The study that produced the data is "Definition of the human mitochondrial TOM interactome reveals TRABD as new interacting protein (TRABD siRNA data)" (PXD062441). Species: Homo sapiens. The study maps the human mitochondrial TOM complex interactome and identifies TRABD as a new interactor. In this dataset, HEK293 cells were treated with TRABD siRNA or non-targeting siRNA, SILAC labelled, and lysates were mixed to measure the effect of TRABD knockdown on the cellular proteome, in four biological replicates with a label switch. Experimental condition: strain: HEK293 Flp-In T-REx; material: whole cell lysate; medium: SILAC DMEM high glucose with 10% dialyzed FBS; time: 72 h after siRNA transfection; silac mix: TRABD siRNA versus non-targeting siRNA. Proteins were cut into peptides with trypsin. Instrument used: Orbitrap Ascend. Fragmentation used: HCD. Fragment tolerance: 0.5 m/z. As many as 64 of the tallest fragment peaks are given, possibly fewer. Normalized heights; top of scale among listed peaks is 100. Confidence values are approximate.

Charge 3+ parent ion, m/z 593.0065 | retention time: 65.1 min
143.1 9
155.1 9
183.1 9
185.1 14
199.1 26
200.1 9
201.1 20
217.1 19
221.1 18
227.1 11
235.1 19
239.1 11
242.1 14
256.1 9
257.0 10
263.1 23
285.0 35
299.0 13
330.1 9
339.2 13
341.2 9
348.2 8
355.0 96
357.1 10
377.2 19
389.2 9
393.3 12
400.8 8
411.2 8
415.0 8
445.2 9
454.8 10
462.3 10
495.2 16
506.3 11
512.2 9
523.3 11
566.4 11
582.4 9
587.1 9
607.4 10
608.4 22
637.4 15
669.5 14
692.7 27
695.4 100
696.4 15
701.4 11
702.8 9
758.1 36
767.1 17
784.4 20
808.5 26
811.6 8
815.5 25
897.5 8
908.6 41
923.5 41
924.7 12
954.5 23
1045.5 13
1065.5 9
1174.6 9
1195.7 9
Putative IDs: {"IIQQVLQGLDYLHTK[Label:13C(6)15N(2)]": "confident, 99%"}
PTMs: a heavy SILAC label on K15 | Formula: C75[13C]6H133N19[15N]2O23 | Share of listed intensity explained: 35% | Backbone bonds with an ion: 12 of 14 | Source protein: SRSF protein kinase 1 (SRPK1, Q96SB4) | Position in protein: 192-206 | Observed mass: 1775.998 Da
Peak labels: 695.4 -> b6, 355.0 -> b3, 199.1 -> a2, 954.5 -> y8, 784.4 -> y6, 696.4 -> b6 M+1, 669.5 -> y5, 393.3 -> y3, 506.3 -> y4, 239.1 -> y2-17, 227.1 -> b2, 155.1 -> y1, 582.4 -> b5, 256.1 -> y2, 587.1 -> precursor-18^3+, 1195.7 -> y10, 897.5 -> y7